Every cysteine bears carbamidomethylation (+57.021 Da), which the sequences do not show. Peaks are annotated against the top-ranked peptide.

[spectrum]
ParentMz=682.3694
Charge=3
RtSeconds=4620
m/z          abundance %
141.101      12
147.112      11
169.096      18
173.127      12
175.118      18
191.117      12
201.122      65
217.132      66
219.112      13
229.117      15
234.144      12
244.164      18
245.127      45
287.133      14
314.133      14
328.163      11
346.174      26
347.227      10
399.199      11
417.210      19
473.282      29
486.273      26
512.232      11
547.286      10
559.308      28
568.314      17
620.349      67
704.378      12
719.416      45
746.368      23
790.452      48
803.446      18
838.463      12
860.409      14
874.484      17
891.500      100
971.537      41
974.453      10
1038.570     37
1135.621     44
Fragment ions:
  147.112 y1
  234.144 y2
  347.227 y3
  704.378 y6
  803.446 y7
  874.484 y8
  971.537 y9
  486.273 y9^2
  219.112 b2
  547.286 b5
  860.409 b8
  191.117 a2
Leading candidate: FASIQPTDLTPAVEDLLSK
Estimated probability: 0.90
Also possible: none found
Modified residues: none; Error: +6.6 ppm; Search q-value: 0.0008; Species: Phaeodactylum tricornutum; Observed mass: 2044.086 Da

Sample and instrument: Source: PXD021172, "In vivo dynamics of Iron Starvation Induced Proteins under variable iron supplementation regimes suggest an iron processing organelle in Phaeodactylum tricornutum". Organism(s): Phaeodactylum tricornutum. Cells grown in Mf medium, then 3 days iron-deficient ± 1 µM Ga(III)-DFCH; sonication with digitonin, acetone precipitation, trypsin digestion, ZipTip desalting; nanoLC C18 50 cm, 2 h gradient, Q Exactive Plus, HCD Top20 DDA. Recorded for this sample: material: cells. The protein sample was treated with trypsin for digestion. Instrument: Q Exactive Plus.